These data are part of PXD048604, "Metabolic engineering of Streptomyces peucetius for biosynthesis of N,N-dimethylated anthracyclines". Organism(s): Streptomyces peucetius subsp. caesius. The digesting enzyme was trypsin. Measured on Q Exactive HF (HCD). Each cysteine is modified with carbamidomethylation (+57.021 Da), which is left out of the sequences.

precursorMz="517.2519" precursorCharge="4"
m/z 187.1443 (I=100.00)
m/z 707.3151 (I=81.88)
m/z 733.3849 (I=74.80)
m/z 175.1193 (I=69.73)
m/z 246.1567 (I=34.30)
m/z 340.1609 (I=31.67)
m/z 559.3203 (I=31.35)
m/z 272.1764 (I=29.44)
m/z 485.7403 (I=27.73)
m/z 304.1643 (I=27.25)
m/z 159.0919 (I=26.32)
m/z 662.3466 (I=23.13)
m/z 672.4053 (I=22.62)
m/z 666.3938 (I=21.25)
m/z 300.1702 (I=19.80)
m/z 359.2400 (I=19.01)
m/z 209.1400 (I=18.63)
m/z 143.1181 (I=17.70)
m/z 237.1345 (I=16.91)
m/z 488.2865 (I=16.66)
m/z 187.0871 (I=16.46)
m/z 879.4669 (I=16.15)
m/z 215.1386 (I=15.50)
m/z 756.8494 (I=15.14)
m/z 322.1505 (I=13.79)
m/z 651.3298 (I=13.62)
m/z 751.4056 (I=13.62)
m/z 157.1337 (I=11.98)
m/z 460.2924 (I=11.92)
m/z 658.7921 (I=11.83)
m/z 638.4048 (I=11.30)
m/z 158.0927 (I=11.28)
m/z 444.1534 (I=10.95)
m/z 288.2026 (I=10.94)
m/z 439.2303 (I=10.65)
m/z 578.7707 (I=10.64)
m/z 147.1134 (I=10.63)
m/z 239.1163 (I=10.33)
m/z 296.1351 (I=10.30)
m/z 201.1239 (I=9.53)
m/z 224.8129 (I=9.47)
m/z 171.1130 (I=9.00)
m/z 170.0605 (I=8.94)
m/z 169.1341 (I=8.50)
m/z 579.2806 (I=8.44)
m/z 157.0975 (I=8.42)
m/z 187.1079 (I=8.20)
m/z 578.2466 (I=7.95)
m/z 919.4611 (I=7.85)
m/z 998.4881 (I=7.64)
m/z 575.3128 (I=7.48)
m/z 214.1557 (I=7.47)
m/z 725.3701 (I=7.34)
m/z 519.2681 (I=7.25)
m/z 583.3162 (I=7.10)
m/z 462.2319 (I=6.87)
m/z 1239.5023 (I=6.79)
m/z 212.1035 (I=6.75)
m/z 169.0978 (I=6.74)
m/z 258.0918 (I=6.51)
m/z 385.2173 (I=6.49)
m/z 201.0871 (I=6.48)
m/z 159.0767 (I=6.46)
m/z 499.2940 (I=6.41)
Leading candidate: TLTTHVPCADFFETRDR
Conf.: good
Elemental formula: C89H136N26O29S
Explained intensity: 36%
Backbone bonds with an ion: 7 of 16
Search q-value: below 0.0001
Species: Streptomyces peucetius
Order not shown by the fragments: T1-L2, T3-H5, A9-D10, F11-D16
Annotation: 175.1193 [y1], 485.7403 [y7++], 578.7707 [y9++], 658.7921 [y10++], 707.3151 [y11++], 756.8494 [y12++], 215.1386 [b2], 158.0927 [y1-NH3], 187.1443 [a2], 322.1505 [int(TTH-H2O)], 340.1609 [int(TTH)], 439.2303 [int(TTHV)], 444.1534 [int(PCAD)]
Probable co-eluting peptide: LWASLTDAR, 2+, precursor 516.78. Ions: 246.1567 [y2], 300.1702 [b2], 462.2319 [y4], 575.3128 [y5], 662.3466 [y6], 733.3849 [y7], 919.4611 [y8]